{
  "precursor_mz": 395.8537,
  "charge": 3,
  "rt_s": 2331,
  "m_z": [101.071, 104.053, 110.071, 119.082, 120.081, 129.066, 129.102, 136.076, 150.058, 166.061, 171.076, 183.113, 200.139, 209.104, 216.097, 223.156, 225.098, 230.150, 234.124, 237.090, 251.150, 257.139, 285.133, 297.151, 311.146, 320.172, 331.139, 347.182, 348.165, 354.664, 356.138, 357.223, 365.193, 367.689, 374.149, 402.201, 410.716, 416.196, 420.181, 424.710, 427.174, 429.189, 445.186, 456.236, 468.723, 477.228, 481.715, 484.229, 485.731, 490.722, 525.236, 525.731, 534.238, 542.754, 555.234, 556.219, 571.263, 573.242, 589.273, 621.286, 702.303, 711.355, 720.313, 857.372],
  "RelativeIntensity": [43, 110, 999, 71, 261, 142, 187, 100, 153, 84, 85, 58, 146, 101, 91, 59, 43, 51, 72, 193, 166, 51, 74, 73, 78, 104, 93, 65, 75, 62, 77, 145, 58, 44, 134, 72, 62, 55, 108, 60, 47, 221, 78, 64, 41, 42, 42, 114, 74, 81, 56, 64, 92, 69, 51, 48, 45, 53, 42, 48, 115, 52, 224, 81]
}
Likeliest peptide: TNLHFQAHSM
Conf.: 0.99
Modified residues: none; Molecular formula: C51H76N16O15S; Calculated mass: 1184.5397 Da; Bond coverage: 9 of 9; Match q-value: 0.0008; Observed mass: 1184.539 Da; Peptide ends: one end was not made by the enzyme; Order not shown by the fragments: none
Fragment ions: 101.07 (immonium Q), 104.05 (immonium M), 110.07 (immonium H), 120.08 (immonium F), 150.06 (y1), 209.10 (internal AH), 216.10 (b2), 223.16 (internal LH-CO), 225.10 (internal HS), 237.09 (y2), 251.15 (internal LH), 257.14 (internal HF-CO), 285.13 (internal HF), 356.14 (y3-H2O), 365.19 (internal NLH), 374.15 (y3), 420.18 (y7-H2O++), 427.17 (y4-H2O), 429.19 (y7++), 445.19 (y4), 484.23 (internal HFQA), 485.73 (y8++), 534.24 (y9-NH3++), 542.75 (y9++), 555.23 (y5-H2O), 556.22 (y5-NH3), 573.24 (y5), 702.30 (y6-H2O), 720.31 (y6), 857.37 (y7)

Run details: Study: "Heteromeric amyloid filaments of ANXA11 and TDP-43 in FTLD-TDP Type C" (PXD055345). Organism: Homo sapiens. Sample details: material: prefrontal cortex, sarkosyl-insoluble filament extract; clinical group: FTLD-TDP type C; extract: sarkosyl-insoluble, chymotrypsin digest; fraction: 3. Cleaved with chymotrypsin. Peptides were fragmented with HCD and the spectra were recorded on Q Exactive Plus.